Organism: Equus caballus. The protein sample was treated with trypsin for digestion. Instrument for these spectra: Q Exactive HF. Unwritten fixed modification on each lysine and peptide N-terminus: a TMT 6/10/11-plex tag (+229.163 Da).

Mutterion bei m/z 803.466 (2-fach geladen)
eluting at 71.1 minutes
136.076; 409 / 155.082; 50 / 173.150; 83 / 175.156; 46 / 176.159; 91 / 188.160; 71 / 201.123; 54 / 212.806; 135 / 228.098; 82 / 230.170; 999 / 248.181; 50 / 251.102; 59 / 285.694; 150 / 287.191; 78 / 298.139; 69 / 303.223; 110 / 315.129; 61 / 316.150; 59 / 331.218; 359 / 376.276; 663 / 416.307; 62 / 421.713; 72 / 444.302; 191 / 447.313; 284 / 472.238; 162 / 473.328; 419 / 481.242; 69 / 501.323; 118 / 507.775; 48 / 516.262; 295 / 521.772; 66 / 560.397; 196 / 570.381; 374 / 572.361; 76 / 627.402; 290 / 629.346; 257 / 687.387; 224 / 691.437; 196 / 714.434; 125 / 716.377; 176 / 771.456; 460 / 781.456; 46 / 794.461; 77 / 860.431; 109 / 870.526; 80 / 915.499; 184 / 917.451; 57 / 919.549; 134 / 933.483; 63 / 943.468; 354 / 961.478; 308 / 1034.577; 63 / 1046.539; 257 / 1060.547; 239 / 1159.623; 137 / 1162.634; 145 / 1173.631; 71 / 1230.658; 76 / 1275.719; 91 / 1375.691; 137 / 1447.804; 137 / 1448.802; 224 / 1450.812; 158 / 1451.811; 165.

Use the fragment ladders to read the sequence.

The precursor's neutral mass is 1604.917 Da, given m/z 803.466 and charge 2+.

Here is the y series, read from the C-terminus and starting from water plus a proton (19.018):
y1 376.276: +357.258 = K(+229.16)
y2 447.313: +71.037 = A
y3 560.397: +113.084 = L/I
y4 691.437: +131.040 = M
y6 919.549: +228.112 = a gap consistent with D + L/I, or E + V, or M + P
y7 1034.577: +115.028 = D
y? 1162.634: +128.057 = a gap consistent with Q, or A + G
y? 1275.719: +113.085 = L/I
Going from the last y ion to the whole peptide (MH+): 330.21 = T with the terminal +229.16

b ions, from the N-terminus, starting at a proton (1.007):
b1 331.218: +330.211 = T with the terminal +229.16
b2 444.302: +113.084 = L/I
b3 501.323: +57.021 = G
b4 572.361: +71.038 = A
b5 687.387: +115.026 = D
b7 915.499: +228.112 = a gap consistent with D + L/I, or E + V, or M + P
b8 1046.539: +131.040 = M
b9 1159.623: +113.084 = L/I
b10 1230.658: +71.035 = A
MH+ less water exceeds the last b ion by 357.26, corresponding to K(+229.16)

Reading, N- to C-terminus: TLGAD<228.112>MLAK (unresolved stretches are given as masses). L stands for leucine or isoleucine, which have the same mass.

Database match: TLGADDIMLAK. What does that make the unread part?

DI weighs 228.111, for the gap of 228.112.
Its calculated mass is 1604.921 Da, and the precursor gives 1604.917.

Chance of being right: 99%
Annotation:
ion	m/z
y1	376.28
y2	447.31
y3	560.40
y4	691.44
y6	919.55
y7	1034.58
y9	1162.63
y10	1275.72
b1	331.22
b2	444.30
b3	501.32
b4	572.36
b5	687.39
b7	915.50
b8	1046.54
b9	1159.62
b10	1230.66
a1	303.22
a2	416.31
a3	473.33
prec-18^2	794.46
intact tag	230.17